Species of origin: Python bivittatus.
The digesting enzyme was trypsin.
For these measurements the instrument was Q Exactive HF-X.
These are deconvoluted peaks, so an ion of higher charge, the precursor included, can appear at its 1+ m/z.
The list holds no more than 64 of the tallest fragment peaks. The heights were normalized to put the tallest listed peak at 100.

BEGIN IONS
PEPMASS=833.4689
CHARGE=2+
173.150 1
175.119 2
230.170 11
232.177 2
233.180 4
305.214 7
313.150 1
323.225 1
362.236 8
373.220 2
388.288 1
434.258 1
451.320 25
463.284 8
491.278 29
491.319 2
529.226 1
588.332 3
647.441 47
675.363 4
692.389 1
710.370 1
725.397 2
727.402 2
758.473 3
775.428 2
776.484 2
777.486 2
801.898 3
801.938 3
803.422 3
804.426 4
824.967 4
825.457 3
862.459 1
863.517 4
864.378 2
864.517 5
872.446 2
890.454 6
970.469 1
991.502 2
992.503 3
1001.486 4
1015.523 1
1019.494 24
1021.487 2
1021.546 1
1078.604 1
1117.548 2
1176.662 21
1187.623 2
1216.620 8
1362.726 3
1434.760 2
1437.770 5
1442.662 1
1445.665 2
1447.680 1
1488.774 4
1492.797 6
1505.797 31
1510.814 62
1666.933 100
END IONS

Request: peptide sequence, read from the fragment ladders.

At charge 2+, a precursor m/z of 833.4689 gives a neutral mass of 1664.923 Da.

Start at 19.018 (water plus a proton) and follow the y series from the C-terminus:
y1 451.320: +432.302 = K(+304.21)
y3 647.441: +196.121 = a gap, perhaps P + V
y4 776.484: +129.043 = E
y5 863.517: +87.033 = S
y7 1078.604: +215.087 = a gap, perhaps N + T, or Q + S
How far from the last y ion to MH+? 587.33 = a gap, perhaps P + W, after taking off the terminal +304.21

The b ions, taken from the N-terminus, build up from a proton (1.007):
b1 362.236: +361.229 = G with the terminal +304.21
b2 491.278: +129.042 = E
b3 588.332: +97.054 = P
b4 675.363: +87.031 = S
b5 803.422: +128.059 = Q
b6 890.454: +87.032 = S
b7 1019.494: +129.040 = E
Spacing between the final b ion and MH+ minus water: 628.43 = an unassigned stretch

Reading, N- to C-terminus: (+304.21)-GEPSQSE[196.121 Da]K(+304.21) (unresolved stretches are given as masses).

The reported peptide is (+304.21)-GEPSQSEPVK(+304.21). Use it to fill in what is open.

The gap of 196.121 is PV, calculated 196.121.
Its calculated mass is 1664.923 Da, and the precursor gives 1664.923.

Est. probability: 99%
Identified fragments:
y1: 451.320
y3: 647.441
y4: 776.484
y5: 863.517
y7: 1078.604
b1: 362.236
b2: 491.278
b3: 588.332
b4: 675.363
b5: 803.422
b6: 890.454
b7: 1019.494
y4-H2O: 758.473
b6-H2O: 872.446
b7-H2O: 1001.486
a2: 463.284
a5: 775.428
a6: 862.459
a7: 991.502
internal PSQ: 313.150
internal PSQSE: 529.226
whole tag: 305.214